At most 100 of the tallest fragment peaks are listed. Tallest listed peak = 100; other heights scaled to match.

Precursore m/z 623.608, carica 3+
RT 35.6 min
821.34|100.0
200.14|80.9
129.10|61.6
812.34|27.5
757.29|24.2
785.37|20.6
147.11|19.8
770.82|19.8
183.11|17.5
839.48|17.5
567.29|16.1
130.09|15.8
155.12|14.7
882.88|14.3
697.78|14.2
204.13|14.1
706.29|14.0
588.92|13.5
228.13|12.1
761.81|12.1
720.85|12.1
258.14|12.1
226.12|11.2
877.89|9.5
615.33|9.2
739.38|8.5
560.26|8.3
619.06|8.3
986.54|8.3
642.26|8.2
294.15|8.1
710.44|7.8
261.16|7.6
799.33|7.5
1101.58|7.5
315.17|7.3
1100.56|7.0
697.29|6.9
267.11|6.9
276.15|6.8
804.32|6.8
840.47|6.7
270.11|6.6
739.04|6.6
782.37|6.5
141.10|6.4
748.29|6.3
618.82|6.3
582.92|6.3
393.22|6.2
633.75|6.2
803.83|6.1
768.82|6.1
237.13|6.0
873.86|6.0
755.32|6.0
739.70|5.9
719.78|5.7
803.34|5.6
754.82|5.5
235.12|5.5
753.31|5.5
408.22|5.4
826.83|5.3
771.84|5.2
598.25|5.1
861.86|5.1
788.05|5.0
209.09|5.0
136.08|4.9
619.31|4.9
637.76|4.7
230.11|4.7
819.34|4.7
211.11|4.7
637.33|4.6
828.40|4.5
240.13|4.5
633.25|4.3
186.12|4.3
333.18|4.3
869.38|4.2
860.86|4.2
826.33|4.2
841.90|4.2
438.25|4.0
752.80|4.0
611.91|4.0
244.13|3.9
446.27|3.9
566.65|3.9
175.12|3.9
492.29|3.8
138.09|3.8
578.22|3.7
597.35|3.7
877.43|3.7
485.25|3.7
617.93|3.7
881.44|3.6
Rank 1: not identified

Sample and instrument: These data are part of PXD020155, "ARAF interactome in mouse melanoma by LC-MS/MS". Species of origin: Mus musculus. Sample conditions: strain: NRAS-mutated mouse melanoma cells; material: cultured melanoma cells; medium: HAM F-12 with 10% fetal bovine serum; extract: anti-ARAF immunoprecipitation, on-bead tryptic digest. Protease for the digest: trypsin. These are HCD spectra acquired on Q Exactive HF-X.